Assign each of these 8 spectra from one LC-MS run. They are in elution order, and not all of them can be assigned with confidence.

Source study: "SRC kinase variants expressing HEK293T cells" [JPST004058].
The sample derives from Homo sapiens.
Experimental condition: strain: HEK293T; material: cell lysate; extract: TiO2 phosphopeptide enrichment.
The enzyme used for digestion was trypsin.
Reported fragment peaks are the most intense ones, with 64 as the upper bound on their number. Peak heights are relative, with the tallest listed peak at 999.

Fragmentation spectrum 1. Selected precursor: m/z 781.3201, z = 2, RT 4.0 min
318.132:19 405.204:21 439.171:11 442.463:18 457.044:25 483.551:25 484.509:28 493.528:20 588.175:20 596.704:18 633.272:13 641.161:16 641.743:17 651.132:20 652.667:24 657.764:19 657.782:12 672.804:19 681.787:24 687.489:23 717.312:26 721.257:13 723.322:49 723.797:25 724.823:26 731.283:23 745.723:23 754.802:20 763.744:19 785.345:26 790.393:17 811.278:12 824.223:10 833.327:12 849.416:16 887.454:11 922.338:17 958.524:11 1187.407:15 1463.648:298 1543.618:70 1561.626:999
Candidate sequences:
- TESS[Phospho]TEGKEQEEK: 35%
- TESST[Phospho]EGKEQEEK: 30%
- T[Phospho]ESSTEGKEQEEK: 20%
These differ only in where the modification sits.
Peak labels, taking the likeliest candidate:
ion	m/z
b3	318.13
y3	405.20
y11-NH3++	657.76
y6	790.39
parent	1561.63

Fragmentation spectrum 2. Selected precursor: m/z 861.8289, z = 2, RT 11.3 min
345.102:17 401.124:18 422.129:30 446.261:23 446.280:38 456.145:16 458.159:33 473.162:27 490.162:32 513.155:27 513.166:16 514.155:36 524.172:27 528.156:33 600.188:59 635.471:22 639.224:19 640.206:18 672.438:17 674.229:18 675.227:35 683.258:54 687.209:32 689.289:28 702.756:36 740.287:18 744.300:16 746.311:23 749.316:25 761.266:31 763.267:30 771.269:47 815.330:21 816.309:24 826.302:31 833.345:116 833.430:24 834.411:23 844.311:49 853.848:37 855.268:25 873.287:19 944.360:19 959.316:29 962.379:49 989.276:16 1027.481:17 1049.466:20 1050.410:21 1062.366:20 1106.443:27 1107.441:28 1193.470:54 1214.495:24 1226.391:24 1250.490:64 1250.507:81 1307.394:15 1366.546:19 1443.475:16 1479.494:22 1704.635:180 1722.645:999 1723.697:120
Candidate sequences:
- GADNDGSGSESGY[Phospho]TTPK: 99%
Peak labels:
ion	m/z
int DND	345.10
y4	446.26
b5-NH3	456.15
b5	473.16
b6-NH3	513.16
b7-NH3	600.19
b8	674.23
y13++	683.26
y5	689.29
y14++	740.29
y6	746.31
b9	761.27
y7-H2O	815.33
y7-NH3	816.31
y7	833.35
b10-NH3	873.29
y8-H2O	944.36
b11-H2O	959.32
y8	962.38
y10	1106.44
y10 M+1	1107.44
y11	1193.47
y12	1250.49
b15	1479.49
parent	1722.65

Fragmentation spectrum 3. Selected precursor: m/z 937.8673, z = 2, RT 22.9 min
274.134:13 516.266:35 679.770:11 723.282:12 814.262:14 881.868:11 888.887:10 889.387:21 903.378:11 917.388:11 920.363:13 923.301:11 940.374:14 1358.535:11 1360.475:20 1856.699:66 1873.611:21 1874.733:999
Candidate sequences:
- DWQSYY[Phospho]YHHPQDR: 50%
- DWQSY[Phospho]YYHHPQDR: 35%
These differ only in where the modification sits.
Peak labels, taking the likeliest candidate:
ion	m/z
y9++	679.77
y10++	723.28
parent-H3PO4++	888.89
parent-H3PO4++ M+1	889.39
b6	923.30
y9	1358.54
b9	1360.48
parent	1874.73

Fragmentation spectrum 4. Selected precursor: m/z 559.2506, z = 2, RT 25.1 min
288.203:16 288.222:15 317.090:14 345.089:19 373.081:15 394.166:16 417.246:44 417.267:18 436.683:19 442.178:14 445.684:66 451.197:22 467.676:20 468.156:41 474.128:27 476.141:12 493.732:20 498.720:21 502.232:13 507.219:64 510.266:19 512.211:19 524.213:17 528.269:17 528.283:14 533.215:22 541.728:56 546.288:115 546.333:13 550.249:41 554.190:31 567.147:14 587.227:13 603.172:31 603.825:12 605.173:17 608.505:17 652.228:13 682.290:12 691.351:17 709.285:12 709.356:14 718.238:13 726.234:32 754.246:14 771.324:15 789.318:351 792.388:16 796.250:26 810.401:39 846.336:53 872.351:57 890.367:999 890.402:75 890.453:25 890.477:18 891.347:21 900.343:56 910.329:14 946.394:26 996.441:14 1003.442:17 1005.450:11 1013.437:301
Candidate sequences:
- NITY[Phospho]EELR: 90%
- NIT[Phospho]YEELR: 5%
These differ only in where the modification sits.
Peak labels, taking the likeliest candidate:
ion	m/z
y2	288.20
int Y[Phospho]E	373.08
y3	417.25
y6-H2O++	436.68
y6++	445.68
int TY[Phospho]E	474.13
y7++	502.23
parent-H3PO4++	510.27
y4-H2O	528.28
y4	546.29
parent-H2O++	550.25
int TY[Phospho]EE	603.17
y5	789.32
y6-H2O	872.35
y6	890.37
y7	1003.44

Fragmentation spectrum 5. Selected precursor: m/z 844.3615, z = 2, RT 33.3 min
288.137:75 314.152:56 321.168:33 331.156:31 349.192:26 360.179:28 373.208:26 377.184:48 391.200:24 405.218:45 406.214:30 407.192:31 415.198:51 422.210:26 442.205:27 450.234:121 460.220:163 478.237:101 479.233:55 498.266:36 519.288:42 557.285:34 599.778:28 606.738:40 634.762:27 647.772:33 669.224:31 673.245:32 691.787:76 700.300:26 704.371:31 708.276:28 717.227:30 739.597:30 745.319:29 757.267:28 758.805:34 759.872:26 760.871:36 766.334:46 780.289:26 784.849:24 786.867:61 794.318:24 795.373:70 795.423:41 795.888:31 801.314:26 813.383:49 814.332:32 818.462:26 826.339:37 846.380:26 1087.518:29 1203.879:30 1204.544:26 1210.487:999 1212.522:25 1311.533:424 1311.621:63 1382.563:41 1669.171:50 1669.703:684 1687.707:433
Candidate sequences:
- ASFATPY[Phospho]GYAMETAK: 85%
- ASFATPYGY[Phospho]AMETAK: 5%
These differ only in where the modification sits.
Peak labels, taking the likeliest candidate:
ion	m/z
b3-H2O	288.14
b4	377.18
y7++	407.19
a5	450.23
b5-H2O	460.22
b5	478.24
y12++	691.79
parent-H3PO4++	795.37
y7	813.38
y10	1210.49
y11	1311.53
y12	1382.56
parent	1687.71

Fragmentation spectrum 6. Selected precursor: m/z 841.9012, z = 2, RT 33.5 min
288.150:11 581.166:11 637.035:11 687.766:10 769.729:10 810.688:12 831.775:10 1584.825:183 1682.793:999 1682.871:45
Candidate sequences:
- RMSGEPIQTVES[Phospho]IR: 20%
- RMS[Phospho]GEPIQTVESIR: 20%
- RMSGEPIQT[Phospho]VESIR: 15%
These differ only in where the modification sits.
Peak labels, taking the likeliest candidate:
ion	m/z
b2	288.15
parent	1682.79

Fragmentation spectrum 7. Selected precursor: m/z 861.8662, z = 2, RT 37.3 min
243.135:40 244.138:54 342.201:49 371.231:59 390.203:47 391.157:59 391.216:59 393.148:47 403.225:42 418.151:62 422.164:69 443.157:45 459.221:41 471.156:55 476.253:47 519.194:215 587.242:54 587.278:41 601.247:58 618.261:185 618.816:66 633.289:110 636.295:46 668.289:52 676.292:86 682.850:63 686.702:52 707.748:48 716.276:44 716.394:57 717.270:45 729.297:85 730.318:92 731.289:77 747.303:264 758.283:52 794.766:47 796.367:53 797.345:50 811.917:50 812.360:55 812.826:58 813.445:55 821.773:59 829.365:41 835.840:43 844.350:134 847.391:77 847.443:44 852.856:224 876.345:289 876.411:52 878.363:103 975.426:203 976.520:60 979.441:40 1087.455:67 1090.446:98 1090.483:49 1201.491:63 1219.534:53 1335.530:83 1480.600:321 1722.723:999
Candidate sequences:
- ELFNEDVEEVTY[Phospho]R: 99%
Peak labels:
ion	m/z
b2	243.14
b3	390.20
y2	418.15
y3	519.19
y4-NH3	601.25
y4	618.26
b5	633.29
y5-H2O	729.30
b6-H2O	730.32
b6-NH3	731.29
y5	747.30
y12++	797.35
b7-H2O	829.37
b7	847.39
parent-H2O++	852.86
y6	876.35
y7	975.43
b9-H2O	1087.46
y8	1090.45
y9-H2O	1201.49
y11	1480.60
parent	1722.72

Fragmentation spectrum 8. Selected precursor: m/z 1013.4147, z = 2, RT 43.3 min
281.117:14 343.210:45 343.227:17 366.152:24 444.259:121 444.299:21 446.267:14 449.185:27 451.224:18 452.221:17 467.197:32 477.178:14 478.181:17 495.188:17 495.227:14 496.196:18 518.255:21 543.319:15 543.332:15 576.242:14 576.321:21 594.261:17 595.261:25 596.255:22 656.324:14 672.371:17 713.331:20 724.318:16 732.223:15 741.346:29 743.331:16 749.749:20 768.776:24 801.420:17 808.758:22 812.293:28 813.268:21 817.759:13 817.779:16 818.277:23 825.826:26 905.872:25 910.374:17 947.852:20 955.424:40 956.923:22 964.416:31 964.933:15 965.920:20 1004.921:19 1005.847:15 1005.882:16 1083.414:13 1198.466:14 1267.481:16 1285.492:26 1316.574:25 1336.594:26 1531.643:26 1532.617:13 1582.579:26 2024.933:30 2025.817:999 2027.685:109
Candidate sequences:
- ESMFVFSS[Phospho]DDEEVTPAR: 95%
Peak labels:
ion	m/z
y3	343.21
y4	444.26
a4	467.20
b4-H2O	477.18
b4	495.19
y5	543.32
b5-H2O	576.24
b5	594.26
y6	672.37
y7	801.42
parent-H3PO4++	964.42
y10	1198.47
y11-H2O	1267.48
y11	1285.49
y13	1531.64
b13	1582.58
parent	2025.82